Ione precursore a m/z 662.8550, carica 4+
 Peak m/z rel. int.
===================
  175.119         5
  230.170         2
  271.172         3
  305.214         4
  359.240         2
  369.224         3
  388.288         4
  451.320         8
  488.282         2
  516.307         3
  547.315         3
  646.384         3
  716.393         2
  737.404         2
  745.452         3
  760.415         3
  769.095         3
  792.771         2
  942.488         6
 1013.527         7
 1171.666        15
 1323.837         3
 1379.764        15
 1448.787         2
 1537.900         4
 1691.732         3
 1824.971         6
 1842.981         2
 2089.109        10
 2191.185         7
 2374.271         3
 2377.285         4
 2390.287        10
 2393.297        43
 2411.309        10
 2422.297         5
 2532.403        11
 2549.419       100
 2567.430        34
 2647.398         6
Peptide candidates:
1. [TMTpro]-RPPAPAHAS[Phospho]PIRAPEVEELAR | 99%
Modifications: a TMTpro tag on the N-terminus and phosphorylation on S9
Molecular formula: C107[13C]7H188N33[15N]2O35P
Monoisotopic mass: 2647.3920 Da
Precursor mass error: -0.4 ppm
Explained intensity: 22%
Cleavages seen: 8 of 20
Residues the ladder does not order: R1-H7, A8-S9, P10-R12, P14-E15, V16-E17, L19-A20
Peaks accounted for:
y12: 1379.764
b9-H3PO4: 1171.666
y9: 1013.527
y8: 942.488
y17-H3PO4: 1824.971
y1: 175.119
b12-H3PO4: 1537.900
intact tag: 305.214
b7^2: 516.307
y14-H3PO4^2: 760.415
b2-NH3^2: 271.172
y6: 716.393
y4: 488.282
y13-H3PO4: 1448.787
y3: 359.240

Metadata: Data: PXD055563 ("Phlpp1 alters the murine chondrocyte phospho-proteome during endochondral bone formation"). The sample was taken from Mus musculus. Experimental condition: material: chondrocytes; extract: phosphopeptide enriched (Fe-NTA); fraction: 04. The peptides come from proteins digested with trypsin. The experiment used Orbitrap Fusion Lumos as its mass spectrometer.